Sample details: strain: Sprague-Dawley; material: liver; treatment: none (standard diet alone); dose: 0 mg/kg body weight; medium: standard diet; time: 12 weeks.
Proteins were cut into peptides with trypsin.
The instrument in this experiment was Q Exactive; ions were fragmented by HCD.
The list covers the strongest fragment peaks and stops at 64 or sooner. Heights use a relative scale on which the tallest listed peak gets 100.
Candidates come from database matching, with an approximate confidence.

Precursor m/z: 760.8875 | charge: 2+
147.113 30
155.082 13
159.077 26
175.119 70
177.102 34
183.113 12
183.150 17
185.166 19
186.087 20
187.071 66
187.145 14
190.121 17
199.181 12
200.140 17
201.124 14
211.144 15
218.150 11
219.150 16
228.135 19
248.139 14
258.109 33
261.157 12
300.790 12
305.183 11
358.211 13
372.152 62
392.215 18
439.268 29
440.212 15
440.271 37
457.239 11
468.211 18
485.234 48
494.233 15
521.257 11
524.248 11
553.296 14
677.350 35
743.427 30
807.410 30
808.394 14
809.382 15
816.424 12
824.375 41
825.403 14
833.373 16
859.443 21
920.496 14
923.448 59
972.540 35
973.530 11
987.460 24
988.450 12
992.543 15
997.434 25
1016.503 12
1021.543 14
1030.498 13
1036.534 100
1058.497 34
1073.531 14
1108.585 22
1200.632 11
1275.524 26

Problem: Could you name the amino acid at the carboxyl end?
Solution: Lysine (K).

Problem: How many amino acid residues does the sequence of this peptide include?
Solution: It has 15 residues.

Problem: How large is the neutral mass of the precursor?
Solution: The value is 1519.760 Da, the product of (m/z − 1.00728) and 2.

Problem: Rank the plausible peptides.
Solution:
* DAANILVM[+15.9949]GVESSAK	99%

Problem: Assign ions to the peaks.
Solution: y1 = 147.11, a2 = 159.08, b2 = 187.07, y2-H2O = 200.14, y2-NH3 = 201.12, y2 = 218.15, b3 = 258.11, y3 = 305.18, b4 = 372.15, y4 = 392.22, a5 = 457.24, b5-NH3 = 468.21, b5 = 485.23, y5 = 521.26, y7 = 677.35, y8 = 824.38, y9 = 923.45, y10-CH4SO = 972.54, y10 = 1036.53

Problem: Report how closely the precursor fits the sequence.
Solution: Error +3.4 ppm vs. calculated m/z 760.8849.

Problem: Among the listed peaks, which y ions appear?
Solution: y1, y2, y3, y4, y5, y7, y8, y9 and y10.